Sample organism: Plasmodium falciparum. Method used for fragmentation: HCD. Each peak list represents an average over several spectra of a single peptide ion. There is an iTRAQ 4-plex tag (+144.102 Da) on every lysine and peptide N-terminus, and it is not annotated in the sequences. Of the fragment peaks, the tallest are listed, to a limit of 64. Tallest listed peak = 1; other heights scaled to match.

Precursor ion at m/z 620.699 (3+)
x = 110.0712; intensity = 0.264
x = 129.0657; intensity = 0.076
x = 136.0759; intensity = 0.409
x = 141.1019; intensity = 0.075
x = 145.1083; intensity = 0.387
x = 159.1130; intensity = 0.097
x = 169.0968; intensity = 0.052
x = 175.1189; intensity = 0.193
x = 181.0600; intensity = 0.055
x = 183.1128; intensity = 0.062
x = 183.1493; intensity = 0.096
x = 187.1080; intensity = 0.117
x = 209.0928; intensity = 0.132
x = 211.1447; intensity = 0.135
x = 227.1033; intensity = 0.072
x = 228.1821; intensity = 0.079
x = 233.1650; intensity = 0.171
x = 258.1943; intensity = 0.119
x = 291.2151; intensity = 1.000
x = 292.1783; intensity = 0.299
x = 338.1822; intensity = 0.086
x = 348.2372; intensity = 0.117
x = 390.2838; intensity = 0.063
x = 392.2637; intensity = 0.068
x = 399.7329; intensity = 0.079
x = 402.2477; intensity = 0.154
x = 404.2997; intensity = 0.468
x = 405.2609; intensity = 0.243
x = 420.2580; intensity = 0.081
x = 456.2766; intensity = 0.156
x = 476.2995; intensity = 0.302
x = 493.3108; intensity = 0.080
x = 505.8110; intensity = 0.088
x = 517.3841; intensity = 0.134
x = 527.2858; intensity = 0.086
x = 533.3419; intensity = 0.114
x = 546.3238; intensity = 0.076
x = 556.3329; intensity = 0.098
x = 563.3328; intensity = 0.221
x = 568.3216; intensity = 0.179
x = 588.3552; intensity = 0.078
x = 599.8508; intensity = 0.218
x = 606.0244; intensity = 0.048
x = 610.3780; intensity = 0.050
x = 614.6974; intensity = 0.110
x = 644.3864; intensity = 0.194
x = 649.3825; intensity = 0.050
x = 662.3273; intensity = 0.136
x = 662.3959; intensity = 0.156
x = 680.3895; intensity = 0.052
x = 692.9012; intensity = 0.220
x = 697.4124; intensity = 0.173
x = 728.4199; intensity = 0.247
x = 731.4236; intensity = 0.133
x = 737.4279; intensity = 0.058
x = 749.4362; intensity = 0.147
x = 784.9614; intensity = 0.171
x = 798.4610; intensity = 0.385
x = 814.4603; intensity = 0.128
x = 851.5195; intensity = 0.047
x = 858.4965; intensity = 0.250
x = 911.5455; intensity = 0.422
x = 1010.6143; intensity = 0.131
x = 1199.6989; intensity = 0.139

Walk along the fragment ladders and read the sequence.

The 3+ precursor at m/z 620.699 corresponds to a neutral mass of 1859.075 Da.

y ions: C-terminus first, starting mass water plus a proton (19.018):
y1 175.1189: +156.1011 = R
y2 338.1822: +163.0633 = Y
y3 610.3780: +272.1958 = K(+144.10)
y4 697.4124: +87.0344 = S
y5 798.4610: +101.0486 = T
y6 911.5455: +113.0845 = L/I
y7 1010.6143: +99.0688 = V
Beyond the last y ion, up to the whole peptide (MH+): 849.47 = a gap of unknown composition

The b ions, taken from the N-terminus, build up from a proton (1.007):
b1 292.1783: +291.1710 = F with the terminal +144.10
b2 405.2609: +113.0826 = L/I
b3 476.2995: +71.0386 = A
b4 563.3328: +87.0333 = S
b5 662.3959: +99.0631 = V
b6 749.4362: +87.0403 = S

b 749.4362 plus y 1010.6143 differs from the neutral mass plus two protons by 101.04 = T

Result: FLASVSTVLTSKYR, 1859.076 Da (calculated). The steps do not tell L from I, so the letters chosen there are not shown by the ladders.

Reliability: 0.99
Peak labels: 175.1189 [y1] | 338.1822 [y2] | 610.3780 [y3] | 697.4124 [y4] | 798.4610 [y5] | 399.7329 [y5^2] | 911.5455 [y6] | 456.2766 [y6^2] | 1010.6143 [y7] | 505.8110 [y7^2] | 556.3329 [y8^2] | 599.8508 [y9^2] | 649.3825 [y10^2] | 692.9012 [y11^2] | 728.4199 [y12^2] | 784.9614 [y13^2] | 292.1783 [b1] | 405.2609 [b2] | 476.2995 [b3] | 563.3328 [b4] | 662.3959 [b5] | 749.4362 [b6] | 680.3895 [y4-NH3] | 644.3864 [b5-H2O] | 731.4236 [b6-H2O] | 614.6974 [precursor-H2O^3] | 159.1130 [internal SV-CO] | 169.0968 [internal SV-H2O] | 187.1080 [internal SV] | 136.0759 [imm(Y)] | 145.1083 [tag ion]